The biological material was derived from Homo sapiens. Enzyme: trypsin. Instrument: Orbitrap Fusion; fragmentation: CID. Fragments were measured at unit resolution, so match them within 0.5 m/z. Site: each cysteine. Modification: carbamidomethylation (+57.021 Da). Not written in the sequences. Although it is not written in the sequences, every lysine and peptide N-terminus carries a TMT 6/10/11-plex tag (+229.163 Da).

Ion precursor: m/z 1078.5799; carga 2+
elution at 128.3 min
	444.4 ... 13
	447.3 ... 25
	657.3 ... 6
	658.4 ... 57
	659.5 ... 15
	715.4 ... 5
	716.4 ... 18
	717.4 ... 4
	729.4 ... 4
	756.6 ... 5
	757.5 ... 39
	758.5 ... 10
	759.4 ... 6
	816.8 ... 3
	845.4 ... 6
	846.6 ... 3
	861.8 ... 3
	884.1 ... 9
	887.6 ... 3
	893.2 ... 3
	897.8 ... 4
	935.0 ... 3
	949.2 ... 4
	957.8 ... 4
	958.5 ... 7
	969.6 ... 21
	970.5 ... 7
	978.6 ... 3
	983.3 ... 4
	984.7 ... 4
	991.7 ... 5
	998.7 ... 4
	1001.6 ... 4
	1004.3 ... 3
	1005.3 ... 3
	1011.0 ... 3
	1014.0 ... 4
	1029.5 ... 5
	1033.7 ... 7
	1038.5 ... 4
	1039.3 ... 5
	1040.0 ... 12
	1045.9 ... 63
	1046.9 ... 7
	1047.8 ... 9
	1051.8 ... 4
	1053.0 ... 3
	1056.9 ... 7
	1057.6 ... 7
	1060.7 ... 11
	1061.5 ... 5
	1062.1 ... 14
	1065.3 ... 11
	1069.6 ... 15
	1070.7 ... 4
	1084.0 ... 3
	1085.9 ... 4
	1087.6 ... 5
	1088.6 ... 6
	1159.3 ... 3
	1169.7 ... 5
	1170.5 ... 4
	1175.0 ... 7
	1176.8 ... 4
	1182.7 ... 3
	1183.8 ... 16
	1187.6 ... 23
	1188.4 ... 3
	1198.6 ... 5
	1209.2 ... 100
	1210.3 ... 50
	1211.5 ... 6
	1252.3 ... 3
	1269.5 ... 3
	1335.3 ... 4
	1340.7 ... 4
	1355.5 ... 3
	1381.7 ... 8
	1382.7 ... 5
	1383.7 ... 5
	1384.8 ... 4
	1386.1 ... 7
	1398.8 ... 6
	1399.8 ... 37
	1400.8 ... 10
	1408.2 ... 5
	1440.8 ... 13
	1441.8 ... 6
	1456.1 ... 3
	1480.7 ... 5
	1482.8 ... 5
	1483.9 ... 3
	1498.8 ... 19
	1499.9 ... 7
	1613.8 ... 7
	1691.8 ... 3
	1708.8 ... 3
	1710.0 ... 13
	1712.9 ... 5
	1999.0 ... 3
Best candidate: no reliable match
Neutral mass: 2155.145 Da